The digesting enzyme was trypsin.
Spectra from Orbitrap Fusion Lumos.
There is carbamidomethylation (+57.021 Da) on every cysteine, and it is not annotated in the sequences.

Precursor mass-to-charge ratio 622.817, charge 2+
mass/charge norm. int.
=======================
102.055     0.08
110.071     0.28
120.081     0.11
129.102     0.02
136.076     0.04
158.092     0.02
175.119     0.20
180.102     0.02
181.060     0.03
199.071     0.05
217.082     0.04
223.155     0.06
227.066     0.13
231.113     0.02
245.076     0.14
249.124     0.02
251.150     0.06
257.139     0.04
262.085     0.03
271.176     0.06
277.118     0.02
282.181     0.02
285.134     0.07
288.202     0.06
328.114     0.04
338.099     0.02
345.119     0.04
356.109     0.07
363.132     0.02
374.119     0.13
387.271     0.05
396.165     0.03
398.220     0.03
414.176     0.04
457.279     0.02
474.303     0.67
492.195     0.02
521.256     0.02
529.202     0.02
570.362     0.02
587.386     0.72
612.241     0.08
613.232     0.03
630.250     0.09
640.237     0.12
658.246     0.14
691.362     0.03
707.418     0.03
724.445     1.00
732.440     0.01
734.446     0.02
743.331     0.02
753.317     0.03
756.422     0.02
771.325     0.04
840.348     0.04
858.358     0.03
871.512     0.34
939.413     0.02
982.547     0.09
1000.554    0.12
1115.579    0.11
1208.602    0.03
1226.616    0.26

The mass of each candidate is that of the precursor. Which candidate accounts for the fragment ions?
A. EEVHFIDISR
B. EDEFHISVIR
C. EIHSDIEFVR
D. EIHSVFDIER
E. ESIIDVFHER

B fits best. b and y ions matched to peaks: 2 for A, 14 for B, 2 for C, 2 for D and 3 for E.

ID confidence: very high
Fragment matches: 102.055 a1+, 110.071 H immonium, 120.081 F immonium, 158.092 y1-NH3+, 175.119 y1+, 217.082 a2+, 223.155 internal HI-CO, 227.066 b2-H2O+, 245.076 b2+, 249.124 internal EF-CO, 251.150 internal HI, 257.139 internal FH-CO, 271.176 y2-NH3+, 277.118 internal EF, 285.134 internal FH, 288.202 y2+, 356.109 b3-H2O+, 374.119 b3+, 387.271 y3+, 396.165 internal EFH-H2O, 398.220 internal FHI, 414.176 internal EFH, 457.279 y4-NH3+, 474.303 y4+, 529.202 internal DEFH, 570.362 y5-NH3+, 587.386 y5+, 630.250 a5+, 640.237 b5-H2O+, 658.246 b5+, 707.418 y6-NH3+, 724.445 y6+, 743.331 a6+, 753.317 b6-H2O+, 771.325 b6+, 840.348 b7-H2O+, 858.358 b7+, 871.512 y7+, 939.413 b8-H2O+, 982.547 y8-H2O+, 1000.554 y8+, 1115.579 y9+